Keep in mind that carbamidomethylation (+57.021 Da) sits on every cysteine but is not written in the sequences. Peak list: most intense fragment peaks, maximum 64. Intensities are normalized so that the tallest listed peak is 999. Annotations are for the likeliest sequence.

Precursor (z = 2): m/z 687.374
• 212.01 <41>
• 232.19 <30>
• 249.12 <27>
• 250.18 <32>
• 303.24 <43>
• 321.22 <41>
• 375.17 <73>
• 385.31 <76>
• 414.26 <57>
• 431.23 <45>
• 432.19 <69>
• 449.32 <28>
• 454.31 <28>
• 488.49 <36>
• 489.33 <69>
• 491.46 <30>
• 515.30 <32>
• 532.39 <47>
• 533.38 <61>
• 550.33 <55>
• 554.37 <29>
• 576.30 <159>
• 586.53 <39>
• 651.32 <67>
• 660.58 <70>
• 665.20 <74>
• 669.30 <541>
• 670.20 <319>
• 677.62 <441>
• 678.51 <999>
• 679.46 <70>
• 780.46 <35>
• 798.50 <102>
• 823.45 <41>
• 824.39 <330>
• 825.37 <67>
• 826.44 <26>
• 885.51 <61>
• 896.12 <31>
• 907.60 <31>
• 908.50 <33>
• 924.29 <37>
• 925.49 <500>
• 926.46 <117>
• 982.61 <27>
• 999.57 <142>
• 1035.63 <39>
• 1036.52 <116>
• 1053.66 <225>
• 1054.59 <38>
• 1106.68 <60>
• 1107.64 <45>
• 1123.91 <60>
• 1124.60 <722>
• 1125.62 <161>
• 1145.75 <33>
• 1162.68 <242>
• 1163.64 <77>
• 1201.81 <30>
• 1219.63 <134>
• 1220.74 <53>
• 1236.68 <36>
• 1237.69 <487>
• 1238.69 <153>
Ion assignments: 375.17 is y3+ +YGK(+8.01), 489.33 is y4+ +N, 576.30 is y5+ +S, 824.39 is y7+ +FT, 925.49 is y8+ +T, 1053.66 is y9+ +Q, 1124.60 is y10+ +A, 1237.69 is y11+ +L, 250.18 is b2+ +K(+8.01)L, 321.22 is b3+ +A, 449.32 is b4+ +Q, 550.33 is b5+ +T, 798.50 is b7+ +FT, 885.51 is b8+ +S, 999.57 is b9+ +N, 1162.68 is b10+ +Y, 1219.63 is b11+ +G, 908.50 is y8-NH3+, 1035.63 is y9-H2O+, 1036.52 is y9-NH3+, 232.19 is b2-H2O+, 303.24 is b3-H2O+, 431.23 is b4-H2O+, 532.39 is b5-H2O+, 533.38 is b5-NH3+, 780.46 is b7-H2O+, 982.61 is b9-NH3+, 678.51 is precursor-H2O++, 825.37 is y7+ isotope, 926.46 is y8+ isotope, 1054.59 is y9+ isotope, 1125.62 is y10+ isotope, 1163.64 is b10+ isotope, 1238.69 is y11+ isotope
Putative IDs: {"K(+8.01)LAQTFTSNYGK(+8.01)": 0.99}
PTMs: a heavy SILAC label on K1 and a heavy SILAC label on K12; Molecular formula: C49[13C]12H96N12[15N]4O19; Bonds covered: 10 of 11; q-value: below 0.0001; Protein match: Amino acid ABC transporter, amino acid-binding protein (NWMN_2313, A0A0H3KAB2); Measured neutral mass: 1372.733 Da; Order not shown by the fragments: F6-T7

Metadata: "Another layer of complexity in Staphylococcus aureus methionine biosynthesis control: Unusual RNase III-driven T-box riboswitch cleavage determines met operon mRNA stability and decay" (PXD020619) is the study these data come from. The sample derives from Staphylococcus aureus subsp. aureus str. Newman. Sample conditions: strain: Newman; material: cells; medium: chemically defined medium without methionine; treatment: methionine addition after methionine deprivation; dose: 10 mM methionine. Peptides were produced with trypsin as the protease. Fragment m/z values are accurate only to about 0.5.